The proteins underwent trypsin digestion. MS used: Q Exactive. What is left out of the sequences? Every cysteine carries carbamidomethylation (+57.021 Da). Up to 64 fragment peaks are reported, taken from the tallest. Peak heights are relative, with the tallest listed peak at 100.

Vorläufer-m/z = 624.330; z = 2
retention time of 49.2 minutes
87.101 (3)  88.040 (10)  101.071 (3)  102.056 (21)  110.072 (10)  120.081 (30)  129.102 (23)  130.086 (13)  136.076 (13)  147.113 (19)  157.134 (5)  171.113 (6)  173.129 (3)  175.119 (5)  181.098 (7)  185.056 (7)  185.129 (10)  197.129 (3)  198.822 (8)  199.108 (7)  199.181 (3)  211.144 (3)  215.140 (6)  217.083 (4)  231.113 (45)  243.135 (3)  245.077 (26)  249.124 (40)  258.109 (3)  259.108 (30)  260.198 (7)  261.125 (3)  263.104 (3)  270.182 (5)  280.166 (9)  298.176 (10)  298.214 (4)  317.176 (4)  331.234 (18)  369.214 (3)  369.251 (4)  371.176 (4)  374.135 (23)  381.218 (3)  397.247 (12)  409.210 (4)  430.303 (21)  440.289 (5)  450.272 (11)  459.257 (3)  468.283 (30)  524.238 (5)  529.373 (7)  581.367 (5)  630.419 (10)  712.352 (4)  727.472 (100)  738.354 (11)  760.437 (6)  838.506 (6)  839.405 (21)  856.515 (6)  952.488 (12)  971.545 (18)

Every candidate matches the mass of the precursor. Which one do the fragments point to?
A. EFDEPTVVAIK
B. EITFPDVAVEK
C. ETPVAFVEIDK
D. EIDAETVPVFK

A (EFDEPTVVAIK).

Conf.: confident
Peak labels:
- 147.113: y(1)
- 260.198: y(2)
- 331.234: y(3)
- 430.303: y(4)
- 529.373: y(5)
- 630.419: y(6)
- 727.472: y(7)
- 856.515: y(8)
- 971.545: y(9)
- 129.102: y(1)-H2O
- 130.086: y(1)-NH3
- 838.506: y(8)-H2O
- 259.108: b(2)-H2O
- 374.135: b(3)-H2O
- 102.056: a(1)
- 249.124: a(2)
- 157.134: internal AI-CO
- 171.113: internal VA
- 181.098: internal PT-H2O
- 185.129: internal AI
- 199.108: internal PT
- 217.083: internal DE-CO
- 245.077: internal DE
- 263.104: internal FD
- 270.182: internal VVA
- 280.166: internal PTV-H2O
- 298.176: internal PTV
- 397.247: internal PTVV
- 468.283: internal PTVVA
- 581.367: internal PTVVAI
- 88.040: imm(D)
- 120.081: imm(F)